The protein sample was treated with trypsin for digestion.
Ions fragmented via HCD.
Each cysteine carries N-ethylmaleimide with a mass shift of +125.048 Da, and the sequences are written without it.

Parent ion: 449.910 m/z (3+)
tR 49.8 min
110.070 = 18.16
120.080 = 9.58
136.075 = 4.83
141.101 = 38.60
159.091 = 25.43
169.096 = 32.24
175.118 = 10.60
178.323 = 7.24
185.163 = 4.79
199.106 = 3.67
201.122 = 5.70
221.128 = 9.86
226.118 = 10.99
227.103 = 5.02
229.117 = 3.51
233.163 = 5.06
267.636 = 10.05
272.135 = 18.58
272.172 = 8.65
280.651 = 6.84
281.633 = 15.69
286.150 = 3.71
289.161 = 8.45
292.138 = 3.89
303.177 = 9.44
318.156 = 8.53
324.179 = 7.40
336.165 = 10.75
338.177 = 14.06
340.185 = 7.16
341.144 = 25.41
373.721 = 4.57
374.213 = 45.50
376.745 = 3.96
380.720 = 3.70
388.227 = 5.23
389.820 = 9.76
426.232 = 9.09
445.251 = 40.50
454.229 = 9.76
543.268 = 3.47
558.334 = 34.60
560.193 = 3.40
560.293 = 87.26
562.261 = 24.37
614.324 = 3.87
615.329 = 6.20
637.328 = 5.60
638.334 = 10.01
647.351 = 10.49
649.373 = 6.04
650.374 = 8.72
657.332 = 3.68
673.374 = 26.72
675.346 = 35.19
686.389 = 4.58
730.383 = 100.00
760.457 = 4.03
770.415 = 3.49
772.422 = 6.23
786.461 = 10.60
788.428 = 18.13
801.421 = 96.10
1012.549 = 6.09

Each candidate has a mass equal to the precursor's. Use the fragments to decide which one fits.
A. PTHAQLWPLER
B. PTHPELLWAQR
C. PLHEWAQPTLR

The answer is B. b and y ions matched: 4 for A, 15 for B and 1 for C.

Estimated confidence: very high, 99%
Matched peaks: 110.07: immonium H, 159.09: immonium W, 175.12: y1, 199.11: b2, 227.10: internal-PE, 272.14: y4-NH3++, 280.65: y4++, 281.63: b5++, 286.15: y2-NH3, 303.18: y2, 318.16: b3-H2O, 336.17: b3, 338.18: b6++, 340.19: internal-PEL, 374.21: y3, 543.27: y4-NH3, 560.29: y4, 562.26: b5, 647.35: a6, 657.33: b6-H2O, 673.37: y5, 675.35: b6, 770.42: b7-H2O, 786.46: y6, 788.43: b7, 1012.55: y8